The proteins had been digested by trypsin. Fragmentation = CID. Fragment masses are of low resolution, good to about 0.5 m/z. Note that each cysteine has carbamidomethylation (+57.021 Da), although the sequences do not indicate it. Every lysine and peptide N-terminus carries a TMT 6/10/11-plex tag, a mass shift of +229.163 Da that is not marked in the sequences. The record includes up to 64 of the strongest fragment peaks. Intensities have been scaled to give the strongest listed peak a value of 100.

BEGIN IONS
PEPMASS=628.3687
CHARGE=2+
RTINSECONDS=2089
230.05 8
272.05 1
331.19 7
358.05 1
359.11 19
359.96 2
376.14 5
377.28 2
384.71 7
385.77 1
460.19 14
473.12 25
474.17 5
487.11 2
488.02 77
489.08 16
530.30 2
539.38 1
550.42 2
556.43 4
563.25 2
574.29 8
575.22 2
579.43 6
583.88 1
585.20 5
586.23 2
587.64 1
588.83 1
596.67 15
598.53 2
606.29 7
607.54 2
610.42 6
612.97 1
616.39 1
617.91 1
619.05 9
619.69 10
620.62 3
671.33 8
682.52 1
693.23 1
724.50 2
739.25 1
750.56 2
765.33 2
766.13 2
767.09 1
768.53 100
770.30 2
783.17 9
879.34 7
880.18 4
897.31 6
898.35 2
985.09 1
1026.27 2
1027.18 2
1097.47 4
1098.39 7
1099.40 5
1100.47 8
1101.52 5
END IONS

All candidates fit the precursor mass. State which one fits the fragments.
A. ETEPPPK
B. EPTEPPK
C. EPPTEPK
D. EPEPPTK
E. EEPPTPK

E fits best.

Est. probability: 99%
Peak identities: 331.19 [a(1)+]; 359.11 [b(1)+]; 359.96 [b(1)+ iso1]; 376.14 [y(1)+]; 384.71 [y(5)++]; 460.19 [a(2)+]; 473.12 [y(2)+]; 474.17 [y(2)+ iso1]; 488.02 [b(2)+]; 489.08 [b(2)+ iso1]; 574.29 [y(3)+]; 575.22 [y(3)+ iso1]; 585.20 [b(3)+]; 586.23 [b(3)+ iso1]; 619.05 [precursor-H2O++]; 671.33 [y(4)+]; 768.53 [y(5)+]; 783.17 [b(5)+]; 879.34 [y(6)-H2O+]; 897.31 [y(6)+]; 898.35 [y(6)+ iso1]